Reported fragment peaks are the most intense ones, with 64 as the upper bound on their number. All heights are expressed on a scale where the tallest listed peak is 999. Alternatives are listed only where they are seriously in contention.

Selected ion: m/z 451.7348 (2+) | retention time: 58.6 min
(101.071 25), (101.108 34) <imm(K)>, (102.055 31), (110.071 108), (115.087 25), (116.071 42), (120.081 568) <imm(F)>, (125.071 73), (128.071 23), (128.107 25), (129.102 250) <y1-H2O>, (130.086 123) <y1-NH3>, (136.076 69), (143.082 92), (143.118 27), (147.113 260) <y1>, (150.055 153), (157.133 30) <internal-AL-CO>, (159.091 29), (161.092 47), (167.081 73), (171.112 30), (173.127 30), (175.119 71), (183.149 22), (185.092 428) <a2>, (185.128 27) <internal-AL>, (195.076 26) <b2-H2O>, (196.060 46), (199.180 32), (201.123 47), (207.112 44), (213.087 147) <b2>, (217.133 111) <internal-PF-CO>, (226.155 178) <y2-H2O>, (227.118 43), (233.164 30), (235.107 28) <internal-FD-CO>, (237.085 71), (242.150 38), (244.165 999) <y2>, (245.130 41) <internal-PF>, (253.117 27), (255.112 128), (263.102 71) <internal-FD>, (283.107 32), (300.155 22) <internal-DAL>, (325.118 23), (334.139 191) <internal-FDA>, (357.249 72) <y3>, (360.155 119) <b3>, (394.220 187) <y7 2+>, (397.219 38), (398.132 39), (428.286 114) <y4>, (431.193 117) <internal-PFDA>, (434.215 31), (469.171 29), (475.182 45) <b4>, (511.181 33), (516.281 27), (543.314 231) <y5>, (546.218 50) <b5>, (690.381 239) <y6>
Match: DPFDALPK
Conf.: confident
Calculated mass: 901.4545 Da; Error: +0.6 ppm; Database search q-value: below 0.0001; Precursor neutral mass: 901.455 Da

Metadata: Taxonomy: Drosophila melanogaster. For digestion, trypsin was used. Tandem mass spectra were obtained on Q Exactive by means of HCD fragmentation.